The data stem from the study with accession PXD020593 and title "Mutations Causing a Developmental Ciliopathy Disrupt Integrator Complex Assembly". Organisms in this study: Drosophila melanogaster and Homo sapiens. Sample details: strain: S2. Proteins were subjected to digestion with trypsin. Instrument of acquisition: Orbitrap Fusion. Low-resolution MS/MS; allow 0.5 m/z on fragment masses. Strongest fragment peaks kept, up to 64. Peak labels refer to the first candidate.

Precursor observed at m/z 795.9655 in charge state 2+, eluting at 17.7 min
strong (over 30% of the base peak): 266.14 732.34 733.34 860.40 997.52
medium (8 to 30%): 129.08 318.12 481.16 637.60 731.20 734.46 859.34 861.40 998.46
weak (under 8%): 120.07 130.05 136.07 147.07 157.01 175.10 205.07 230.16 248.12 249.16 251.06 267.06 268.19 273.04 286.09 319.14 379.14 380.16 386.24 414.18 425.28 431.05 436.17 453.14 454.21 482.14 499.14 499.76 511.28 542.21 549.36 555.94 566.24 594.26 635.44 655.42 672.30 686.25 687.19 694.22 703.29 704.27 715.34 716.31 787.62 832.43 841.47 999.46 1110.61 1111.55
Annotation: 732.34 is y6+, 733.34 is y6+ isotope, 860.40 is y7+, 997.52 is y8+, 318.12 is b3+, 998.46 is y8+ isotope, 861.40 is y7+ isotope, 481.16 is b4+, 859.34 is b7+, 731.20 is b6+, 637.60 is y10++, 715.34 is y6-NH3+, 175.10 is y1+, 482.14 is b4+ isotope, 453.14 is a4+, 205.07 is b2+, 136.07 is immonium Y, 594.26 is b5+, 566.24 is a5+, 635.44 is y5+, 1110.61 is y9+, 716.31 is y6-NH3+ isotope, 425.28 is y3+, 157.01 is y1-H2O+, 120.07 is immonium F, 841.47 is b7-H2O+
First choice: GFIYIHKPPLHIR
Certainty: 99%
Alternatives: none
Modified residues: none
Chemical formula: C78H119N21O15
Bonds covered: 9 of 12
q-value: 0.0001
Taxon: Drosophila melanogaster
Observed mass: 1589.916 Da